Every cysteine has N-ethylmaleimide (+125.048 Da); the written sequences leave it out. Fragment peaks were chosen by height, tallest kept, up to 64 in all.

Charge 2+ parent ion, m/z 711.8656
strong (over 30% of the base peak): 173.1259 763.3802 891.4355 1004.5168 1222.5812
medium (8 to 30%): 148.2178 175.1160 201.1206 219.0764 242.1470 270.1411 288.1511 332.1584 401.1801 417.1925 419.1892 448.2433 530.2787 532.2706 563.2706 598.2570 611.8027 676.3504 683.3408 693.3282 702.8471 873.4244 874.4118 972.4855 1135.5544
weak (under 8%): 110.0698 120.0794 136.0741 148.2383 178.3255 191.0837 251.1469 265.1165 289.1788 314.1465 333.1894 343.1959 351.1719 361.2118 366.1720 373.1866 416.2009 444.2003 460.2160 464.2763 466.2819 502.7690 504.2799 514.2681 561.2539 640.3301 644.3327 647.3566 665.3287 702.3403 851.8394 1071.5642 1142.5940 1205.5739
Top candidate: SISMLQSIDSSVR
Conf.: near certain
Modified residues: none
Calculated mass: 1421.7184 Da
Precursor mass error: -1.3 ppm
Share of listed intensity explained: 76%
Backbone bonds with an ion: 10 of 12
Specificity: one end was not made by the enzyme
Marked peaks:
891.4355: y8
763.3802: y7
1222.5812: y11
1004.5168: y9
173.1259: a2
401.1801: b4-H2O
563.2706: y5
288.1511: b3
201.1206: b2
1135.5544: y10
448.2433: y4
270.1411: b3-H2O
676.3504: y6
874.4118: y8-NH3
702.8471: p-H2O(2+)
419.1892: b4
873.4244: y8-H2O
219.0764: int SM
332.1584: int ISM
532.2706: b5
175.1160: y1
242.1470: int LQ
611.8027: y11(2+)
514.2681: b5-H2O
191.0837: int SM-CO
373.1866: y7-H2O(2+)
460.2160: int SMLQ
444.2003: int QSID
361.2118: y3
504.2799: a5
502.7690: y9(2+)
314.1465: int ISM-H2O
1205.5739: y11-NH3

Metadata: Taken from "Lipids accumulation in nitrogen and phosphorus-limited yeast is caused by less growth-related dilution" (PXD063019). Organisms in this study: Yarrowia lipolytica and Rhodotorula toruloides. Experimental condition: strain: IFO0880; material: cells; method: label-free data-dependent acquisition, Orbitrap Fusion Lumos. Enzymatic digestion was performed using trypsin. Fragmentation was carried out by HCD.